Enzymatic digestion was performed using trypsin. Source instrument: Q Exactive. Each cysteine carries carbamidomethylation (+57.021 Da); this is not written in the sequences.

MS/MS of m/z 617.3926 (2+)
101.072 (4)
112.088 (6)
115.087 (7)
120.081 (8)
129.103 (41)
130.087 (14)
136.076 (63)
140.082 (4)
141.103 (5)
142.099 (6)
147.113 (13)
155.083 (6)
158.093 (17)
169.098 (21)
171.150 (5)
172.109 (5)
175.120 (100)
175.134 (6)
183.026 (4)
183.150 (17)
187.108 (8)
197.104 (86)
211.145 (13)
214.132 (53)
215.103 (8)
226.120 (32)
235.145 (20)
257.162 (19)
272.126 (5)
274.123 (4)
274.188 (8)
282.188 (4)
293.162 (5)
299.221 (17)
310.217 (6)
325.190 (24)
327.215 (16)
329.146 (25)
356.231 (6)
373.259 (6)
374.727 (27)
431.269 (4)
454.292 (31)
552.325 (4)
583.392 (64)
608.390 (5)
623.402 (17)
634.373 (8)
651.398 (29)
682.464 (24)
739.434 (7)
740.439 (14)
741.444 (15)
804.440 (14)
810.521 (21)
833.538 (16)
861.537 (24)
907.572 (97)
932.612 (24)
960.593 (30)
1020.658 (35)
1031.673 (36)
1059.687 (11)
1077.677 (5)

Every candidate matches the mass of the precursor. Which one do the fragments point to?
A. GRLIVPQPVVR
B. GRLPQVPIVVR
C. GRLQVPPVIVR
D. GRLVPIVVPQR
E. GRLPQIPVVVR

B
Series b and y, matched ions: 12 for A, 18 for B, 12 for C, 8 for D and 15 for E.

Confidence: 99%
Identified fragments: 175.12 -> y1; 274.19 -> y2; 373.26 -> y3; 583.39 -> y5; 682.46 -> y6; 810.52 -> y7; 907.57 -> y8; 454.29 -> y8^2; 1020.66 -> y9; 214.13 -> b2; 327.22 -> b3; 552.33 -> b5; 651.40 -> b6; 374.73 -> b7^2; 861.54 -> b8; 431.27 -> b8^2; 960.59 -> b9; 1059.69 -> b10; 158.09 -> y1-17; 257.16 -> y2-17; 356.23 -> y3-17; 197.10 -> b2-17; 634.37 -> b6-17; 299.22 -> a3; 623.40 -> a6; 833.54 -> a8; 932.61 -> a9; 1031.67 -> a10; 608.39 -> parent-18^2; 183.15 -> LP-28 internal; 211.15 -> LP internal; 226.12 -> PQ internal; 325.19 -> PQV internal; 101.07 -> imm. Q; 112.09 -> imm. R-17